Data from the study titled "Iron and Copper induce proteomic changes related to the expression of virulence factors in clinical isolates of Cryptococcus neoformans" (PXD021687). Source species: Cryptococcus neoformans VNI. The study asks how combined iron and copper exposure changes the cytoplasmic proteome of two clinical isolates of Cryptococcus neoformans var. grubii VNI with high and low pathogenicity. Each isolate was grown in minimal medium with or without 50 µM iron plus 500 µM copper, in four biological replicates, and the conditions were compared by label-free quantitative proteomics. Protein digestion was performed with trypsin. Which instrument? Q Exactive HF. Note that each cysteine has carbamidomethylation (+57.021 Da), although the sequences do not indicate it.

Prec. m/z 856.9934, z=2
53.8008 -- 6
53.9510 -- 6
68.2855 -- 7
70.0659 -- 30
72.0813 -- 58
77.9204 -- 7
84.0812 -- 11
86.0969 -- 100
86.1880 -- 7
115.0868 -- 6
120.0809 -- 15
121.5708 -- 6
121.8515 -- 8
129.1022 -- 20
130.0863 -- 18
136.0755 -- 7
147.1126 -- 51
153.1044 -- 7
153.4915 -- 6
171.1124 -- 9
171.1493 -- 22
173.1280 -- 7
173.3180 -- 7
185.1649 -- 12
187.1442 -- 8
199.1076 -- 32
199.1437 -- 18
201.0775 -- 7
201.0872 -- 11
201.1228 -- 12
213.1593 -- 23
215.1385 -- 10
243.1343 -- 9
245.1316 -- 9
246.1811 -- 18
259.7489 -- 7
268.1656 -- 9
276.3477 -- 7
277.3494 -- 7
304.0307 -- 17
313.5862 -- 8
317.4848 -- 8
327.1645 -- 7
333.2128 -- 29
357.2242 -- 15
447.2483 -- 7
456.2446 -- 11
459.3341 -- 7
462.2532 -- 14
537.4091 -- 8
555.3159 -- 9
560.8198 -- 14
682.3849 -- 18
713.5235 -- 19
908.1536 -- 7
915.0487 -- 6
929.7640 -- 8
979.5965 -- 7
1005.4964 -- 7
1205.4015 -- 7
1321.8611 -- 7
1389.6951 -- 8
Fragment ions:
70.0659: immonium P
72.0813: immonium V
84.0812: immonium K-NH3
86.0969: immonium L/I
129.1022: y1-H2O
130.0863: y1-NH3
147.1126: y1
173.1280: a2
187.1442: int TI-CO
201.1228: b2
215.1385: int TI
243.1343: int IE
246.1811: y2
333.2128: y3
357.2242: b3
462.2532: y4
560.8198: b10-H2O²⁺
682.3849: b6
Leading candidate: SIRPLDIETIIESVK 99%
Modifications: none
Elemental formula: C76H133N19O25
Precursor error: +0.1 ppm
Explained intensity: 51%
Cleavages seen: 7 of 14
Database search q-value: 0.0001
Species: Cryptococcus neoformans
Stretches of unproven order: S1-I2, P4-D6, I7-I11